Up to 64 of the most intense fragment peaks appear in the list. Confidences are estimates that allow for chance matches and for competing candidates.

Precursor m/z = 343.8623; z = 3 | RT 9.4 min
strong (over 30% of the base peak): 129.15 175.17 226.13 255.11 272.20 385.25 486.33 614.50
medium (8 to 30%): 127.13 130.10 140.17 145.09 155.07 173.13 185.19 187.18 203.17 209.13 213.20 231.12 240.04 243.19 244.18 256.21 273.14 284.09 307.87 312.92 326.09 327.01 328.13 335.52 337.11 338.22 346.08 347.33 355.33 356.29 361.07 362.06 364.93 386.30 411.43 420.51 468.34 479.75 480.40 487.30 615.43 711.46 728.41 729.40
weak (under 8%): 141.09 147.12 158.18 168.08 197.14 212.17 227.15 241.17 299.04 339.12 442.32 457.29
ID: ATENKTLPR (confidence 0.99)
Formula: C43H76N14O15
Error: +3.5 ppm
Matched intensity: 45%
Bond coverage: 8 of 8
Cleavage: one end was not made by the enzyme
Identified fragments: 175.17 y1 +R; 272.20 y2 +P; 385.25 y3 +L; 486.33 y4 +T; 614.50 y5 +K; 307.87 y5++; 728.41 y6 +N; 364.93 y6++; 479.75 y8++ +TE; 173.13 b2 +AT; 158.18 y1-NH3; 155.07 b2-H2O; 145.09 a2; 386.30 y3 M+1; 487.30 y4 M+1; 615.43 y5 M+1; 729.40 y6 M+1

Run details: The sample derives from Sus scrofa domesticus. The study asks which proteins in seminal plasma extracellular vesicles relate to sperm motility in boars. Eight Duroc boars were split into high and low sperm motility groups (four each), and vesicle proteomes were compared by label-free LC-MS/MS alongside whole-transcriptome sequencing. Conditions of this sample: strain: Duroc; material: seminal plasma extracellular vesicles; method: nano-LC C18, Orbitrap Fusion Lumos, positive mode, data-dependent acquisition. Proteins were subjected to digestion with trypsin. For these spectra the fragmentation method was HCD. Fragments were measured at unit resolution, so match them within 0.5 m/z.